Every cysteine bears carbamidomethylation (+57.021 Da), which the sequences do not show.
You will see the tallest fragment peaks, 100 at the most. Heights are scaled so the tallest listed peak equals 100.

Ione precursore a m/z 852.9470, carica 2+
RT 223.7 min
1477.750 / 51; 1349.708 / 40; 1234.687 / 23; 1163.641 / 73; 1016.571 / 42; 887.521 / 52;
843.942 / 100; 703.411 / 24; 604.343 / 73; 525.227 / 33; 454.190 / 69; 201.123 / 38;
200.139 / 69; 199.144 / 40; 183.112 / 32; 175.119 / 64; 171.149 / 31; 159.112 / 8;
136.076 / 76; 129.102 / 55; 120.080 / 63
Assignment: QVQDAFEALVTLTNR
Assignment confidence: 0.99
Could also be: nothing close
Modifications: none
Molecular formula: C74H121N21O25
Theoretical neutral mass: 1703.8842 Da
Backbone bonds with an ion: 9 of 14
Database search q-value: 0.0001
From protein: Outer membrane efflux protein (PP_4923, Q88DA4)
Location: 205-219
Organism: Pseudomonas putida
Order taken from the database: Q1-V2, A8-L9, T11-N14
Matched peaks:
- imm F, 120.080
- y1, 175.119
- internal VT-H2O, 183.112
- a2, 200.139
- internal VT, 201.123
- b4-NH3, 454.190
- b5-NH3, 525.227
- y5, 604.343
- y6, 703.411
- p-H2O^2+, 843.942
- y8, 887.521
- y9, 1016.571
- y10, 1163.641
- y11, 1234.687
- y12, 1349.708
- y13, 1477.750

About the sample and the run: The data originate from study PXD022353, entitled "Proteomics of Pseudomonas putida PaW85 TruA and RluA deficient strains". Sample source (organism): Pseudomonas putida KT2440. Conditions of this sample: strain: PaW85 (KT2440 isogenic); material: whole cells; genotype: truA deletion; medium: M9 glucose + casamino acids; time: mid-log phase. enzyme=trypsin. The instrument was LTQ Orbitrap XL.